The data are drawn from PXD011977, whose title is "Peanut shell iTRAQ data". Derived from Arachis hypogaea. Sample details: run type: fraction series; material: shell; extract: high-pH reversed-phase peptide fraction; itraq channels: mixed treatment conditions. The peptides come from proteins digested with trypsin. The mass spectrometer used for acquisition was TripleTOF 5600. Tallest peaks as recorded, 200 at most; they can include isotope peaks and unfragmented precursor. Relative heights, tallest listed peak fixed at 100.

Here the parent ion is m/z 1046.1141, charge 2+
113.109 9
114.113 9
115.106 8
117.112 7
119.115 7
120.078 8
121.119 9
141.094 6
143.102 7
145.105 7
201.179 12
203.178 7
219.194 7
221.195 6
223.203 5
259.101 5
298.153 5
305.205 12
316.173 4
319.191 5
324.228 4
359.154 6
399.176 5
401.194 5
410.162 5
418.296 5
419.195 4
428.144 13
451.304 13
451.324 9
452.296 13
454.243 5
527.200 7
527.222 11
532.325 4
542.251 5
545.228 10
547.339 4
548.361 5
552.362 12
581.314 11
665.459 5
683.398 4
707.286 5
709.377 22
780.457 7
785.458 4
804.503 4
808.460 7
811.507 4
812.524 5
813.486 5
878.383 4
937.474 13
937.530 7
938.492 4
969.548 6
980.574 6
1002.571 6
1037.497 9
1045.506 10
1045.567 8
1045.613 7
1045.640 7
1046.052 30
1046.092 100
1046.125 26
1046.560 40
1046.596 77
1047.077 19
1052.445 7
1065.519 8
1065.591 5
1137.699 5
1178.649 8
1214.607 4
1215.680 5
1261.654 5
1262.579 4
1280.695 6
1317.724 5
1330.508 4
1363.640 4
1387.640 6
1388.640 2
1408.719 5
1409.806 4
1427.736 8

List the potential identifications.
[iTRAQ8plex]-FEQVEQLTFLTK[iTRAQ8plex]
Posterior probability: 0.99
Alternative assignments: n/a

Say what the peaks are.
113.109 -> tag reporter; 114.113 -> tag reporter; 115.106 -> tag reporter; 117.112 -> tag reporter; 119.115 -> tag reporter; 121.119 -> tag reporter; 451.324 -> y1; 552.362 -> y2; 581.314 -> b2; 665.459 -> y3; 683.398 -> y9-NH3²⁺; 709.377 -> b3; 808.460 -> b4; 812.524 -> y4; 1137.699 -> y7-NH3; 1178.649 -> b7; 1261.654 -> b8-H2O; 1408.719 -> b9-H2O